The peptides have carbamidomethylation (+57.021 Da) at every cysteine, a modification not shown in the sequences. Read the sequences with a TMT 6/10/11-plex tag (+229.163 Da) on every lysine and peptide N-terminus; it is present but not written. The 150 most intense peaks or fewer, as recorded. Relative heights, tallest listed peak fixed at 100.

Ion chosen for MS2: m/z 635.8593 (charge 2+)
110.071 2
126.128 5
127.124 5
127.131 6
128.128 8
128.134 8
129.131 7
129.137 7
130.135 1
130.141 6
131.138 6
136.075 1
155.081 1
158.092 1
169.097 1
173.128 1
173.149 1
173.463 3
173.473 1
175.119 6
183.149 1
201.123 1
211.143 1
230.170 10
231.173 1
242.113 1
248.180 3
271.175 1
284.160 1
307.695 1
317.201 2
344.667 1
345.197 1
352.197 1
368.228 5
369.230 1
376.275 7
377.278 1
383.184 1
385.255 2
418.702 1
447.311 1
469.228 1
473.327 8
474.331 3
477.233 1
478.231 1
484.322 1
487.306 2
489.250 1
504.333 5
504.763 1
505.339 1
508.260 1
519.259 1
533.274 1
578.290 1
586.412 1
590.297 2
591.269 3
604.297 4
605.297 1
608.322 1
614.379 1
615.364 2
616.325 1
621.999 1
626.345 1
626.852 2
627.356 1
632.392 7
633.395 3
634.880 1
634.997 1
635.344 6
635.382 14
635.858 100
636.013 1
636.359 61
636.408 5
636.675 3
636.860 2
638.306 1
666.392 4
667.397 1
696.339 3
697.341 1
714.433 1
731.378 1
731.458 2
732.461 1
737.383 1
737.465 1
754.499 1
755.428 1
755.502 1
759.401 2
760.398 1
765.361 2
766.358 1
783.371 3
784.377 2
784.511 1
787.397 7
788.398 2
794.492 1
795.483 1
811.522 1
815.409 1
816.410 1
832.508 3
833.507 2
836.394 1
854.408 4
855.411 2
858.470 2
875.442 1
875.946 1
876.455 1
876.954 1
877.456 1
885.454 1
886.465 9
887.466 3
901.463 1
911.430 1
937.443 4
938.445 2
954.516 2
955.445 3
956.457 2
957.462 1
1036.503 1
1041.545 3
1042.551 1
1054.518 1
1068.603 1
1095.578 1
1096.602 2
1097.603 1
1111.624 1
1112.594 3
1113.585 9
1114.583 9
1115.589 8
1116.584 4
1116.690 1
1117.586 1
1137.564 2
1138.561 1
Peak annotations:
| m/z | ion |
|---|---|
| 175.12 | y(1) |
| 385.26 | y(3) |
| 484.32 | y(4) |
| 737.47 | y(7) |
| 794.49 | y(8) |
| 954.52 | y(9) |
| 317.20 | b(1) |
| 477.23 | b(2) |
| 591.27 | b(4) |
| 787.40 | b(6) |
| 886.47 | b(7) |
| 1096.60 | b(9) |
| 158.09 | y(1)-NH3 |
| 271.18 | y(2)-NH3 |
| 368.23 | y(3)-NH3 |
| 759.40 | a(6) |
| 858.47 | a(7) |
| 1068.60 | a(9) |
| 626.85 | parent-H2O^2+ |
| 635.86 | parent^2+ |
| 230.17 | intact tag |
| 126.13 | reporter |
| 127.12 | reporter |
| 127.13 | reporter |
| 128.13 | reporter |
| 128.13 | reporter |
| 129.13 | reporter |
| 129.14 | reporter |
| 130.14 | reporter |
| 130.14 | reporter |
| 131.14 | reporter |
| 231.17 | intact tag 13C |
| 369.23 | y(3)-NH3 13C |
| 627.36 | parent-H2O^2+ 13C |
| 636.36 | parent^2+ 13C |
| 636.86 | parent^2+ 13C2 |
| 760.40 | a(6) 13C |
| 788.40 | b(6) 13C |
| 887.47 | b(7) 13C |
| 1097.60 | b(9) 13C |
Assignment: SCGGPVVPLR 0.99
PTMs: only the fixed ones; Chemical formula: C52[13C]4H96N15[15N]O15S; Theoretical neutral mass: 1269.7066 Da; Cleavages seen: 7 of 9; From protein: Uncharacterized protein (CTHT_0065420, G0SG85); Residues: 137-146; Species: Chaetomium thermophilum; Precursor neutral mass: 1269.704 Da

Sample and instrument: The analysed material came from Thermochaetoides thermophila. The sample: strain: CGMCC 3.17990; material: mycelium; medium: CCM medium; time: 3 days growth; temperature: 30, 50 and 55 °C mixed in one TMT set; fraction: 1. Proteolysis: trypsin. The measurements used Q Exactive Plus as the mass spectrometer and HCD for fragmentation.